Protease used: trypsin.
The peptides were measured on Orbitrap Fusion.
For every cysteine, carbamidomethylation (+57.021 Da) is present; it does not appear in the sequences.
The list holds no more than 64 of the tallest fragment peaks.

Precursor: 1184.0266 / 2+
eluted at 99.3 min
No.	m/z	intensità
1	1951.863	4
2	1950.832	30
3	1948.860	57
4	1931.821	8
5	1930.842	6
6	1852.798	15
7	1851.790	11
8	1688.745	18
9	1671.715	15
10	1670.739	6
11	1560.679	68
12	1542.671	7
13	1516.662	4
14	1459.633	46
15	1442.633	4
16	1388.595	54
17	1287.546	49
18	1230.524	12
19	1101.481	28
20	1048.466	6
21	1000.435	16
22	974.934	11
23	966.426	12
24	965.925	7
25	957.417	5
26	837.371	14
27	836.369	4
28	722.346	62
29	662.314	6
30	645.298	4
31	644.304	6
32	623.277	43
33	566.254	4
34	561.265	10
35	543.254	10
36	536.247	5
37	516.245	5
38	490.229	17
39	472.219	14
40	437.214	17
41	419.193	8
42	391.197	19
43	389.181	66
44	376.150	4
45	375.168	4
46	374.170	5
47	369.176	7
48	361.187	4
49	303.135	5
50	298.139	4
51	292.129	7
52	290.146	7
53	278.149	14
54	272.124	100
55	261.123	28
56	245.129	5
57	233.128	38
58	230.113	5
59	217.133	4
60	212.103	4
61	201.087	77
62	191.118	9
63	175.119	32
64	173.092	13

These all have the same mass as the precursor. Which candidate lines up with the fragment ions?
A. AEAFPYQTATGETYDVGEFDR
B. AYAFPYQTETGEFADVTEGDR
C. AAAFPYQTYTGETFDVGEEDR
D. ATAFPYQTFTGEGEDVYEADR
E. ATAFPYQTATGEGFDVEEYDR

Answer: A, AEAFPYQTATGETYDVGEFDR.

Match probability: 99%
Ions assigned: 272.124 = b3; 201.087 = b2; 1560.679 = y14; 389.181 = internal PYQ; 722.346 = y6; 1948.860 = y17; 1388.595 = y12; 1287.546 = y11; 1459.633 = y13; 623.277 = y5; 233.128 = internal PY-CO; 175.119 = y1; 261.123 = internal PY; 1101.481 = y9; 391.197 = a4; 1688.745 = y15; 490.229 = internal PYQT; 437.214 = y3; 1000.435 = y8; 1671.715 = y15-NH3; 1852.798 = y16 iso1; 837.371 = y7; 173.092 = a2; 966.426 = y17-NH3++; 1230.524 = y10; 1851.790 = y16; 974.934 = y17++; 561.265 = internal PYQTA; 419.193 = b4; 1931.821 = y17-NH3; 1542.671 = y14-H2O; 292.129 = internal YQ; 290.146 = y2; 965.925 = y17-H2O++; 662.314 = internal PYQTAT; 1048.466 = y18++; 1670.739 = y15-H2O; 1930.842 = b18; 536.247 = internal FPYQ; 516.245 = b5; 245.129 = internal FP; 230.113 = internal QT; 566.254 = y4; 217.133 = internal FP-CO; 212.103 = internal QT-H2O